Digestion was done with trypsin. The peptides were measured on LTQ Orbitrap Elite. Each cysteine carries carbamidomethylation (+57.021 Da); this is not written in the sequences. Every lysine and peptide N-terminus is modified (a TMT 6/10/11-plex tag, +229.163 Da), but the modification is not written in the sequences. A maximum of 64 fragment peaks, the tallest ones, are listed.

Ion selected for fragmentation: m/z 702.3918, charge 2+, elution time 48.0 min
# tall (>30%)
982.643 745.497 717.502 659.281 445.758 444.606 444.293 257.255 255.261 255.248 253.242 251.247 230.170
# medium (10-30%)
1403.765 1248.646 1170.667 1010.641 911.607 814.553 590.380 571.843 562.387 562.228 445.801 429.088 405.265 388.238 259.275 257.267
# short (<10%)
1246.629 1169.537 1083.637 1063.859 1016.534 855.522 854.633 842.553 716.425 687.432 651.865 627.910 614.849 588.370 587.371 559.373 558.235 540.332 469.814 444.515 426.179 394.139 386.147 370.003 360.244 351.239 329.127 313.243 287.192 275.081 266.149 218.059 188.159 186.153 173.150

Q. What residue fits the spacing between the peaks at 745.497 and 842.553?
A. A difference of 97.056 is observed; it matches proline (P), residue mass 97.053.

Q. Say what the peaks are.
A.
ion	m/z
cleaved tag	230.170
internal PPA	266.149
internal CGG	275.081
b1	287.192
internal PAC	329.127
a2	360.244
internal PACG	386.147
b2	388.238
y4	394.139
internal PPAC	426.179
y6	562.228
y7	659.281
a3	717.502
b3	745.497
a4	814.553
b4	842.553
a6	982.643
b6	1010.641
y8	1016.534
b7	1170.667
precursor	1403.765

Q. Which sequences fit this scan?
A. GTKPPACGGT [0.99]

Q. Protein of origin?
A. Gamma-interferon-inducible lysosomal thiol reductase (A0A3Q2FJI5), residues 217 to 226.

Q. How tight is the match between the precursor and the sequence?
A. Theory gives m/z 702.3895; the error is then +3.3 ppm.